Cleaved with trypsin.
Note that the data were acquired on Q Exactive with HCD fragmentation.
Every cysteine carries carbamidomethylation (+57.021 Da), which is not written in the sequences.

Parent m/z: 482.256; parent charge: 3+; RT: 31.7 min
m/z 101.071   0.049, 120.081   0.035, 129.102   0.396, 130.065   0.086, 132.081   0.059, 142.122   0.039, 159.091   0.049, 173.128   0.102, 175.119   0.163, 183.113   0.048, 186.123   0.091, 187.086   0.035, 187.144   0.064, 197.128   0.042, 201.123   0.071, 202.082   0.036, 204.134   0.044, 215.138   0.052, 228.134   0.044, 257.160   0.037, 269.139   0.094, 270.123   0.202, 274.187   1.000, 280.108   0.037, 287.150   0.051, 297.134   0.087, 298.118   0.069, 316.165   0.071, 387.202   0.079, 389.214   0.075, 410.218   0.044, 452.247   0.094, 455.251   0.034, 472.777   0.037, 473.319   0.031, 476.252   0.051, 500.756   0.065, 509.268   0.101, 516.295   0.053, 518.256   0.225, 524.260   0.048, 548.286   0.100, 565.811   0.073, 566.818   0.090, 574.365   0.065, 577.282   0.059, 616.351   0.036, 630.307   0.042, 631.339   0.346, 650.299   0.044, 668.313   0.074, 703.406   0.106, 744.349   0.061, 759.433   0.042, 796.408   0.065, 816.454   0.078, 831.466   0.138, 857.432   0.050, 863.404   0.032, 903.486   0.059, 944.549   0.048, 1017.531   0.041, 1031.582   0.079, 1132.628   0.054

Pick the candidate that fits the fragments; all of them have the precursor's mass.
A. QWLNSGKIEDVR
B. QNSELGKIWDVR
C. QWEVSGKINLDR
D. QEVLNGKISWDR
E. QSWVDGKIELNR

Choice A, QWLNSGKIEDVR. b and y ions matched to peaks: 12 for A, 3 for B, 2 for C, 1 for D and 1 for E.

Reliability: firm
Marked peaks: 274.19 = y2+ | 631.34 = y5+ | 518.26 = y4+ | 175.12 = y1+ | 509.27 = y9++ | 452.25 = y8++ | 186.12 = int(GK) | 297.13 = b2-H2O+ | 816.45 = y7+ | 389.21 = y3+ | 668.31 = b6-H2O+ | 565.81 = y10++ | 298.12 = b2-NH3+ | 500.76 = y9-NH3++ | 796.41 = b7-H2O+ | 577.28 = b10-H2O++ | 903.49 = y8+ | 287.15 = a2+ | 476.25 = prec-H2O+++ | 159.09 = immonium W | 101.07 = a1+ | 524.26 = b4-H2O+ | 228.13 = int(LN) | 410.22 = b3-H2O+ | 759.43 = y6+ | 1017.53 = y9+ | 257.16 = y2-NH3+ | 202.08 = int(NS) | 455.25 = b8-H2O++